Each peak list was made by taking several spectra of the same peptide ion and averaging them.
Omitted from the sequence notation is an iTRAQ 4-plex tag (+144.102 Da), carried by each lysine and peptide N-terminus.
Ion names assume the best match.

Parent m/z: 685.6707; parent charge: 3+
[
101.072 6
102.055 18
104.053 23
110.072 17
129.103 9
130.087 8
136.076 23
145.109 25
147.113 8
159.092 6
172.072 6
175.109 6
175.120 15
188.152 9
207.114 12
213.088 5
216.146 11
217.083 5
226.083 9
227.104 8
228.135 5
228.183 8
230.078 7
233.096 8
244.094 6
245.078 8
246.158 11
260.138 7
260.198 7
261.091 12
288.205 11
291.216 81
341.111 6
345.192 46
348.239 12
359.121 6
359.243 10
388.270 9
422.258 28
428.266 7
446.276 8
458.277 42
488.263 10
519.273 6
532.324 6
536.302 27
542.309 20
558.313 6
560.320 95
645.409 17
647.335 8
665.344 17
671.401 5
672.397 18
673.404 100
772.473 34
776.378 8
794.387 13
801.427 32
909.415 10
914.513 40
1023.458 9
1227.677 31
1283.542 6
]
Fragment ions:
291.216,y1
422.258,y2
536.302,y3
665.344,y4
794.387,y5
909.415,y6
1023.458,y7
1283.542,y9
246.158,b1
359.243,b2
446.276,b3
560.320,b4
673.404,b5
772.473,b6
519.273,y3-NH3
260.138,y3-NH3^2+
647.335,y4-H2O
776.378,y5-H2O
428.266,b3-H2O
542.309,b4-H2O
532.324,a4
645.409,a5
217.083,int(DE-CO)
226.083,int(EN-H2O)
228.135,int(NL)
230.078,int(ND)
233.096,int(ME-CO)
244.094,int(EN)
245.078,int(DE)
261.091,int(ME)
341.111,int(END-H2O)
359.121,int(END)
102.055,E immonium
104.053,M immonium
145.109,whole tag
Sequence: TLSNLVMENDEENMK (prob. 99%)
Molecular formula: C79[13C]6H143N21[15N]2O31S2
Stretches of unproven order: M7-E8

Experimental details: Material from Plasmodium falciparum was analysed. Precursors were fragmented using HCD.